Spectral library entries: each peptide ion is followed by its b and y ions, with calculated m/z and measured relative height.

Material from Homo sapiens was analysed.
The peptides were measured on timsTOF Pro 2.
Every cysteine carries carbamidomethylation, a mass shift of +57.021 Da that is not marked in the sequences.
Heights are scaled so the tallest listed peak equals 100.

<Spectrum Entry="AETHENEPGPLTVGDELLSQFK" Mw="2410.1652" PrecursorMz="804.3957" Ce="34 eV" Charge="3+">
<ions>
<peak mz="439.194" intensity="64" annotation="b4"/>
<peak mz="509.272" intensity="82" annotation="y4"/>
<peak mz="622.356" intensity="100" annotation="y5"/>
<peak mz="735.440" intensity="75" annotation="y6"/>
<peak mz="752.406" intensity="29" annotation="y14++"/>
<peak mz="811.322" intensity="69" annotation="b7"/>
<peak mz="965.396" intensity="69" annotation="b9"/>
<peak mz="1036.531" intensity="76" annotation="y9"/>
<peak mz="1059.503" intensity="95" annotation="b20++"/>
<peak mz="1135.599" intensity="30" annotation="y10"/>
<peak mz="1276.580" intensity="26" annotation="b12"/>
</ions>
</Spectrum>

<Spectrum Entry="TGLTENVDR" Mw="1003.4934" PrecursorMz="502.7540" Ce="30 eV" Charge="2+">
<ions>
<peak mz="373.208" intensity="100" annotation="b4"/>
<peak mz="389.214" intensity="32" annotation="y3"/>
<peak mz="502.251" intensity="27" annotation="b5"/>
<peak mz="503.257" intensity="57" annotation="y4"/>
<peak mz="632.300" intensity="43" annotation="y5"/>
<peak mz="715.362" intensity="5" annotation="b7"/>
<peak mz="733.348" intensity="69" annotation="y6"/>
<peak mz="830.389" intensity="22" annotation="b8"/>
<peak mz="846.432" intensity="23" annotation="y7"/>
<peak mz="903.453" intensity="36" annotation="y8"/>
</ions>
</Spectrum>

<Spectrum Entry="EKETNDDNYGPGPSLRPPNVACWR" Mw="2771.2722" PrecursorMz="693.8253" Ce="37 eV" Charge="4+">
<ions>
<peak mz="634.838" intensity="35" annotation="y10++"/>
<peak mz="678.354" intensity="67" annotation="y11++"/>
<peak mz="726.880" intensity="61" annotation="y12++"/>
<peak mz="755.391" intensity="59" annotation="y13++"/>
<peak mz="803.917" intensity="100" annotation="y14++"/>
<peak mz="832.428" intensity="35" annotation="y15++"/>
<peak mz="999.483" intensity="42" annotation="y8"/>
<peak mz="1166.460" intensity="32" annotation="b10"/>
</ions>
</Spectrum>

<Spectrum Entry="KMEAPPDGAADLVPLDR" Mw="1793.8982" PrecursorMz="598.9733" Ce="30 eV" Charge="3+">
<ions>
<peak mz="403.230" intensity="17" annotation="y3"/>
<peak mz="449.210" intensity="12" annotation="b9++"/>
<peak mz="449.753" intensity="31" annotation="y8++"/>
<peak mz="460.222" intensity="14" annotation="b4"/>
<peak mz="484.729" intensity="20" annotation="b10++"/>
<peak mz="500.283" intensity="100" annotation="y4"/>
<peak mz="542.242" intensity="30" annotation="b11++"/>
<peak mz="557.275" intensity="12" annotation="b5"/>
<peak mz="598.784" intensity="13" annotation="b12++"/>
<peak mz="599.351" intensity="18" annotation="y5"/>
<peak mz="712.435" intensity="17" annotation="y6"/>
<peak mz="753.387" intensity="12" annotation="b15++"/>
<peak mz="768.389" intensity="10" annotation="y15++"/>
<peak mz="769.355" intensity="15" annotation="b7"/>
<peak mz="826.376" intensity="11" annotation="b8"/>
<peak mz="827.462" intensity="18" annotation="y7"/>
<peak mz="897.413" intensity="12" annotation="b9"/>
<peak mz="898.499" intensity="19" annotation="y8"/>
<peak mz="968.451" intensity="10" annotation="b10"/>
<peak mz="1026.558" intensity="14" annotation="y10"/>
<peak mz="1083.478" intensity="24" annotation="b11"/>
<peak mz="1196.562" intensity="9" annotation="b12"/>
<peak mz="1295.630" intensity="10" annotation="b13"/>
</ions>
</Spectrum>

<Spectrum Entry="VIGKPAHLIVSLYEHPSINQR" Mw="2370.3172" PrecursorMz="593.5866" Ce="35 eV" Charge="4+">
<ions>
<peak mz="213.160" intensity="62" annotation="b2"/>
<peak mz="352.216" intensity="81" annotation="b7++"/>
<peak mz="357.698" intensity="89" annotation="y6++"/>
<peak mz="408.758" intensity="58" annotation="b8++"/>
<peak mz="417.220" intensity="47" annotation="y3"/>
<peak mz="465.300" intensity="31" annotation="b9++"/>
<peak mz="490.749" intensity="49" annotation="y8++"/>
<peak mz="514.834" intensity="16" annotation="b10++"/>
<peak mz="530.305" intensity="46" annotation="y4"/>
<peak mz="572.281" intensity="63" annotation="y9++"/>
<peak mz="617.337" intensity="62" annotation="y5"/>
<peak mz="628.823" intensity="61" annotation="y10++"/>
<peak mz="672.339" intensity="36" annotation="y11++"/>
<peak mz="703.425" intensity="41" annotation="b7"/>
<peak mz="714.389" intensity="100" annotation="y6"/>
<peak mz="721.873" intensity="70" annotation="y12++"/>
<peak mz="778.415" intensity="58" annotation="y13++"/>
<peak mz="816.509" intensity="37" annotation="b8"/>
<peak mz="834.957" intensity="67" annotation="y14++"/>
<peak mz="851.448" intensity="27" annotation="y7"/>
<peak mz="903.487" intensity="78" annotation="y15++"/>
<peak mz="980.491" intensity="53" annotation="y8"/>
<peak mz="987.531" intensity="31" annotation="y17++"/>
<peak mz="1115.693" intensity="54" annotation="b11"/>
<peak mz="1143.554" intensity="54" annotation="y9"/>
<peak mz="1228.778" intensity="35" annotation="b12"/>
<peak mz="1442.739" intensity="39" annotation="y12"/>
</ions>
</Spectrum>

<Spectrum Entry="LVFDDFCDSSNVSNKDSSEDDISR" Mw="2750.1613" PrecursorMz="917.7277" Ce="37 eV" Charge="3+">
<ions>
<peak mz="213.160" intensity="100" annotation="b2"/>
<peak mz="375.235" intensity="68" annotation="y3"/>
<peak mz="576.262" intensity="89" annotation="y10++"/>
<peak mz="590.282" intensity="24" annotation="b5"/>
<peak mz="676.800" intensity="78" annotation="y12++"/>
<peak mz="734.332" intensity="59" annotation="y6"/>
<peak mz="737.350" intensity="56" annotation="b6"/>
<peak mz="783.356" intensity="79" annotation="y14++"/>
<peak mz="821.364" intensity="50" annotation="y7"/>
<peak mz="826.872" intensity="76" annotation="y15++"/>
<peak mz="870.388" intensity="64" annotation="y16++"/>
<peak mz="908.396" intensity="46" annotation="y8"/>
<peak mz="927.901" intensity="57" annotation="y17++"/>
<peak mz="1007.916" intensity="46" annotation="y18++"/>
<peak mz="1009.426" intensity="52" annotation="b18++"/>
<peak mz="1023.423" intensity="39" annotation="y9"/>
<peak mz="1081.451" intensity="69" annotation="y19++"/>
<peak mz="1138.964" intensity="72" annotation="y20++"/>
<peak mz="1196.478" intensity="93" annotation="y21++"/>
<peak mz="1270.012" intensity="42" annotation="y22++"/>
<peak mz="1399.583" intensity="35" annotation="b12"/>
</ions>
</Spectrum>

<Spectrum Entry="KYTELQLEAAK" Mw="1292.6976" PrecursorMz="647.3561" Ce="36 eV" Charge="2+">
<ions>
<peak mz="218.150" intensity="69" annotation="y2"/>
<peak mz="289.187" intensity="68" annotation="y3"/>
<peak mz="292.166" intensity="68" annotation="b2"/>
<peak mz="418.230" intensity="73" annotation="y4"/>
<peak mz="522.256" intensity="62" annotation="b4"/>
<peak mz="531.314" intensity="44" annotation="y5"/>
<peak mz="635.340" intensity="78" annotation="b5"/>
<peak mz="659.372" intensity="64" annotation="y6"/>
<peak mz="763.398" intensity="45" annotation="b6"/>
<peak mz="772.456" intensity="46" annotation="y7"/>
<peak mz="876.483" intensity="87" annotation="b7"/>
<peak mz="901.499" intensity="67" annotation="y8"/>
<peak mz="1002.547" intensity="100" annotation="y9"/>
<peak mz="1076.562" intensity="12" annotation="b9"/>
<peak mz="1147.599" intensity="28" annotation="b10"/>
<peak mz="1165.610" intensity="17" annotation="y10"/>
</ions>
</Spectrum>

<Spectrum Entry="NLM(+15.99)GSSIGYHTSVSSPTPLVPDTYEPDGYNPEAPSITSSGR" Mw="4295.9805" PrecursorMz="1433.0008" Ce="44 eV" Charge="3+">
<ions>
<peak mz="608.302" intensity="62" annotation="y12++"/>
<peak mz="719.339" intensity="54" annotation="b7"/>
<peak mz="804.421" intensity="51" annotation="y8"/>
<peak mz="875.458" intensity="67" annotation="y9"/>
<peak mz="1023.004" intensity="85" annotation="b20++"/>
<peak mz="1101.553" intensity="45" annotation="y11"/>
<peak mz="1127.001" intensity="100" annotation="y21++"/>
<peak mz="1176.535" intensity="43" annotation="y22++"/>
<peak mz="1177.531" intensity="61" annotation="b11"/>
<peak mz="1281.603" intensity="61" annotation="y24++"/>
<peak mz="1431.661" intensity="25" annotation="b27++"/>
<peak mz="1435.681" intensity="58" annotation="y14"/>
</ions>
</Spectrum>

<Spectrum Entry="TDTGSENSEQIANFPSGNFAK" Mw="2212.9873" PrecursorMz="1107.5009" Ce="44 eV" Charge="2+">
<ions>
<peak mz="720.367" intensity="40" annotation="y7"/>
<peak mz="981.479" intensity="100" annotation="y9"/>
<peak mz="1049.402" intensity="44" annotation="b10"/>
<peak mz="1052.516" intensity="29" annotation="y10"/>
<peak mz="1165.600" intensity="66" annotation="y11"/>
</ions>
</Spectrum>